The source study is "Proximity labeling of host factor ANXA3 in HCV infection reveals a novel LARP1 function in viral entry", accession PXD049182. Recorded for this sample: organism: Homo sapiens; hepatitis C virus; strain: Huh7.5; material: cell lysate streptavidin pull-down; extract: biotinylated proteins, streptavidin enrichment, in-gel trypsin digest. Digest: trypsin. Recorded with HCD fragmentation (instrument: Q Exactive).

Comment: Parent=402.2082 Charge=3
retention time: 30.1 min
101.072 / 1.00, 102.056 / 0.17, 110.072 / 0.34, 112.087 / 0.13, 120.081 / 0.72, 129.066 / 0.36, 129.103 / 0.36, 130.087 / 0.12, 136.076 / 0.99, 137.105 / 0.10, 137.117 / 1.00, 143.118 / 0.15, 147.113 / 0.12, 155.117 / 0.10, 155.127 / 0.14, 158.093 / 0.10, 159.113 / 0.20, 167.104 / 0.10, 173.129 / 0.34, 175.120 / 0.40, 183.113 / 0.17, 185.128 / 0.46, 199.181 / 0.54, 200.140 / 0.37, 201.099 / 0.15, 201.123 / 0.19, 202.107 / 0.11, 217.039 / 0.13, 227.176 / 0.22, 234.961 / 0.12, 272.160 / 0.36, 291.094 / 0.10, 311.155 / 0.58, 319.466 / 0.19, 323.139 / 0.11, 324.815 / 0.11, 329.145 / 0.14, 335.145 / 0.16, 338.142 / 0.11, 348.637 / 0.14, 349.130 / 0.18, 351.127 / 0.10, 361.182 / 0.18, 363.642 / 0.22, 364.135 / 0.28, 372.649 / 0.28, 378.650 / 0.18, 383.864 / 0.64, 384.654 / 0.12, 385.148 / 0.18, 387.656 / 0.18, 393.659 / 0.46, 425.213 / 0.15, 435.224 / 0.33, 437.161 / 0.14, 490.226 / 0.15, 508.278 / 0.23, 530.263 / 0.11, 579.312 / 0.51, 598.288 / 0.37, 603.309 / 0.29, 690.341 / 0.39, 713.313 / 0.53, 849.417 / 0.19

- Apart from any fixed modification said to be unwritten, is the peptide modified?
  Yes. Modification list: a heavy SILAC label on K5 and a heavy SILAC label on R10.

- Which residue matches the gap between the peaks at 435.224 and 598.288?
  Gap 163.064: tyrosine (Y), residue mass 163.063.

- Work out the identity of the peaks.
  185.128: y1+ +R[Label:13C(6)15N(4)] | 272.160: y2+ +S | 435.224: y3+ +Y | 598.288: y4+ +Y | 713.313: y5+ +D | 849.417: y6+ +K[Label:13C(6)15N(2)] | 425.213: y6++ | 129.066: b2+ +GA | 530.263: y8-NH3++ | 101.072: a2+ | 136.076: imm Y

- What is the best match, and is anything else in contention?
  GANLK[Label:13C(6)15N(2)]DYYSR[Label:13C(6)15N(4)]
Chance of being right: 0.99